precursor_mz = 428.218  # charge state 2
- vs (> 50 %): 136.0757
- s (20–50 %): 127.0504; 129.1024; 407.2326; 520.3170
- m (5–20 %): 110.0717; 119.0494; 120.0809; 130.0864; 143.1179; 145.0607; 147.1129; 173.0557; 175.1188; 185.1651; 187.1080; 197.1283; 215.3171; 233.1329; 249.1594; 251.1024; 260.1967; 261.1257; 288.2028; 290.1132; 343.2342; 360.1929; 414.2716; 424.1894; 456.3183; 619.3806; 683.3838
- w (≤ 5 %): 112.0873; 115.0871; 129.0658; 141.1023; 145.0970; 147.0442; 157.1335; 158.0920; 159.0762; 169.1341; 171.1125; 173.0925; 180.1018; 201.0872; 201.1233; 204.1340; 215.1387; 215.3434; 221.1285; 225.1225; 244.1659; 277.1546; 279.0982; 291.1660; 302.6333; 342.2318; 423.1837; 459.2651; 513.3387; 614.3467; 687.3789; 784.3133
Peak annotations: [(147.1129, "y1 +K"), (260.1967, "y2 +I"), (407.2326, "y3 +M(ox)"), (520.3170, "y4 +L"), (683.3838, "y5 +Y"), (173.0557, "b2 +GD"), (129.1024, "y1-H2O"), (130.0864, "y1-NH3"), (343.2342, "y3-CH4SO"), (456.3183, "y4-CH4SO"), (619.3806, "y5-CH4SO"), (145.0607, "a2"), (424.1894, "int(YLM(ox))"), (136.0757, "Y immonium")]
ID: GDYLM(ox)IK, probability 99%
Share of listed intensity explained: 50%; Cleavages seen: 5 of 6; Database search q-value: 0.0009; Measured neutral mass: 854.421 Da; Order not shown by the fragments: G1-D2

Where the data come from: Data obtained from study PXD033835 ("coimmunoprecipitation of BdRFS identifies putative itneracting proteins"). Source organism: Brachypodium distachyon. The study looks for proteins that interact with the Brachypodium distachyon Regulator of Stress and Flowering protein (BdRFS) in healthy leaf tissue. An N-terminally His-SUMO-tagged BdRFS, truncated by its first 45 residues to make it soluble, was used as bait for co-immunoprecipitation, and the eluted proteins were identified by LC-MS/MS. Conditions of this sample: material: leaf; health: healthy; extract: co-immunoprecipitation eluate, in-gel trypsin digest. The enzyme used for digestion was trypsin. Spectra were acquired by HCD fragmentation; the instrument was Q Exactive HF.